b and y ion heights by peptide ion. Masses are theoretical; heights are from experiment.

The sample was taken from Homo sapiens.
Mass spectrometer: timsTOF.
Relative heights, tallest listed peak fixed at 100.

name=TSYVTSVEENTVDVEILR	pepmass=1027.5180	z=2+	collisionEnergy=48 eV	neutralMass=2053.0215
401.287 (43%) (y(3))
530.330 (48%) (y(4))
629.398 (100%) (y(5))
744.425 (41%) (y(6))
1058.584 (60%) (y(9))
1187.627 (38%) (y(10))
1415.738 (26%) (y(12))

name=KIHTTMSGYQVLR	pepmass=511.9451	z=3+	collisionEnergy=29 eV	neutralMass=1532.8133
288.203 (73%) (y(2))
339.700 (100%) (y(5)²⁺)
379.245 (32%) (b(3))
387.271 (61%) (y(3))
480.293 (46%) (b(4))
515.330 (39%) (y(4))
581.341 (52%) (b(5))
678.393 (76%) (y(5))
735.415 (24%) (y(6))
799.413 (55%) (b(7))
822.447 (87%) (y(7))
856.435 (49%) (b(8))
953.487 (25%) (y(8))

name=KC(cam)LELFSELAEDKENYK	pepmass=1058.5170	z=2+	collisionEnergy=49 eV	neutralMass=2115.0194
289.133 (27%) (b(2))
402.217 (47%) (b(3))
531.260 (35%) (b(4))
644.344 (100%) (b(5))
791.412 (39%) (b(6))
796.384 (34%) (y(6))
1007.487 (23%) (b(8))
1109.547 (33%) (y(9))
1120.571 (35%) (b(9))
1191.608 (43%) (b(10))
1238.590 (11%) (y(10))

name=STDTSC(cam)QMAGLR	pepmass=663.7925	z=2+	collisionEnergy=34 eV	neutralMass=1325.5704
304.114 (55%) (b(3))
345.224 (70%) (y(3))
405.162 (21%) (b(4))
416.262 (56%) (y(4))
492.194 (31%) (b(5))
547.302 (100%) (y(5))
675.361 (86%) (y(6))
835.391 (76%) (y(7))
922.423 (68%) (y(8))
1023.471 (42%) (y(9))
1138.498 (52%) (y(10))

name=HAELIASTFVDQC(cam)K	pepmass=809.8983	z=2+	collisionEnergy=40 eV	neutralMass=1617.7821
209.103 (41%) (b(2))
307.143 (52%) (y(2))
338.146 (46%) (b(3))
435.202 (84%) (y(3))
451.230 (100%) (b(4))
550.229 (53%) (y(4))
564.314 (53%) (b(5))
635.351 (70%) (b(6))
649.297 (100%) (y(5))
722.383 (48%) (b(7))
796.366 (9%) (y(6))
823.431 (32%) (b(8))
897.413 (31%) (y(7))
970.499 (28%) (b(9))
984.445 (46%) (y(8))
1055.483 (37%) (y(9))
1069.568 (26%) (b(10))
1168.567 (11%) (y(10))
1184.595 (26%) (b(11))
1281.651 (15%) (y(11))
1410.693 (30%) (y(12))

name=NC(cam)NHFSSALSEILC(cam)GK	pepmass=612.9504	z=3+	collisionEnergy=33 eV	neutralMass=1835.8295
364.165 (18%) (y(3))
477.249 (43%) (y(4))
526.183 (52%) (b(4))
590.333 (75%) (y(5))
673.251 (21%) (b(5))
719.376 (21%) (y(6))
806.408 (27%) (y(7))
847.315 (100%) (b(7))
918.352 (45%) (b(8))
919.492 (58%) (y(8))
1031.436 (21%) (b(9))

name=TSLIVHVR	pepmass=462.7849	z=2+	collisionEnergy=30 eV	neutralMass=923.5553
302.171 (57%) (b(3))
411.246 (54%) (y(3))
510.315 (54%) (y(4))
623.399 (100%) (y(5))
736.483 (46%) (y(6))
823.515 (41%) (y(7))

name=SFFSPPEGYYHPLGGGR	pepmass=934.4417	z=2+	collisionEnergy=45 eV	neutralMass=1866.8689
382.176 (50%) (b(3))
459.267 (76%) (y(5))
469.208 (100%) (b(4))
556.320 (84%) (y(6))
693.379 (35%) (y(7))
856.442 (65%) (y(8))
1076.527 (80%) (y(10))
1175.504 (46%) (b(10))
1205.570 (42%) (y(11))
1486.707 (26%) (y(14))

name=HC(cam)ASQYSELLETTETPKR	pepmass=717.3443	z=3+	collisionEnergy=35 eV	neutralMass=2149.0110
369.134 (8%) (b(3))
400.267 (92%) (y(3))
456.166 (55%) (b(4))
482.185 (55%) (b(8)²⁺)
501.314 (61%) (y(4))
537.793 (76%) (y(9)²⁺)
584.225 (63%) (b(5))
594.335 (100%) (y(10)²⁺)
630.357 (41%) (y(5))
731.405 (99%) (y(6))
747.288 (41%) (b(6))
783.904 (66%) (y(13)²⁺)
832.452 (92%) (y(7))
834.320 (18%) (b(7))
891.449 (50%) (y(15)²⁺)
926.968 (72%) (y(16)²⁺)
961.495 (35%) (y(8))
963.362 (42%) (b(8))
1074.579 (73%) (y(9))
1076.447 (56%) (b(9))
1316.706 (34%) (y(11))
1403.738 (45%) (y(12))

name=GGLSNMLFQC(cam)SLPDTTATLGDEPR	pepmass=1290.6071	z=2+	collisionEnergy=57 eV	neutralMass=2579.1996
401.214 (10%) (y(3))
573.263 (100%) (y(5))
673.334 (61%) (b(7))
959.479 (46%) (y(9))
1060.527 (18%) (y(10))
1108.491 (10%) (b(10))
1272.607 (21%) (y(12))
1472.723 (20%) (y(14))

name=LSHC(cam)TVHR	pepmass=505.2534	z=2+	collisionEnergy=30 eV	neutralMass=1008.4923
411.246 (26%) (y(3))
498.213 (18%) (b(4))
512.294 (46%) (y(4))
599.261 (33%) (b(5))
672.325 (100%) (y(5))
809.384 (23%) (y(6))
835.388 (33%) (b(7))
896.416 (20%) (y(7))